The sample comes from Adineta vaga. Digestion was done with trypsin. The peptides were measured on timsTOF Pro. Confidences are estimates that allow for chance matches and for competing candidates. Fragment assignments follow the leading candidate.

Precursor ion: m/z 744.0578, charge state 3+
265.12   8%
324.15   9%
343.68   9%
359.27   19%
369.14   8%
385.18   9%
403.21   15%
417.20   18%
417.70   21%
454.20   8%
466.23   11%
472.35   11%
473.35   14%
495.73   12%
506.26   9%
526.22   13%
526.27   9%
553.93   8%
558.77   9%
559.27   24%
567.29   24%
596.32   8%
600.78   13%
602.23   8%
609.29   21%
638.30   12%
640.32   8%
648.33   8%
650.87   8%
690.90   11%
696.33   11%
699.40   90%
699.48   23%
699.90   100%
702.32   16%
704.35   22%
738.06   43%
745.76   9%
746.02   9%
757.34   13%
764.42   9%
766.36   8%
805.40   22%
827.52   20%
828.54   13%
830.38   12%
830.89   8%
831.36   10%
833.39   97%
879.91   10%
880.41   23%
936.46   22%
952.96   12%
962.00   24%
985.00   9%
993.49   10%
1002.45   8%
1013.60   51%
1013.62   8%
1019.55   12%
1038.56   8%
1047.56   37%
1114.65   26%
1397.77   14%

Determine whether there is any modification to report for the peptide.
No.

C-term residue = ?
Lysine (K)

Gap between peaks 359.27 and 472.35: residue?
gap=113.08; residue=leucine or isoleucine (L/I); residue mass=113.08

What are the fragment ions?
{"359.27": "y3", "472.35": "y4", "699.48": "y7", "827.52": "y8", "1013.60": "y10", "1114.65": "y11", "650.87": "y12++", "1397.77": "y13", "699.40": "y13++", "962.00": "y18++", "567.29": "b6", "704.35": "b7", "833.39": "b8", "417.20": "b8++", "558.77": "b10++", "609.29": "b11++", "702.32": "b13++", "766.36": "b14++", "830.38": "b16++", "879.91": "b17++", "936.46": "b18++", "343.68": "b7-H2O++", "757.34": "b14-H2O++", "805.40": "a8", "738.06": "precursor-H2O+++", "699.90": "y13++ M+1"}

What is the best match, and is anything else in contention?
HGIGTTHEPWTGEQGAVLLVK
ID confidence: 99%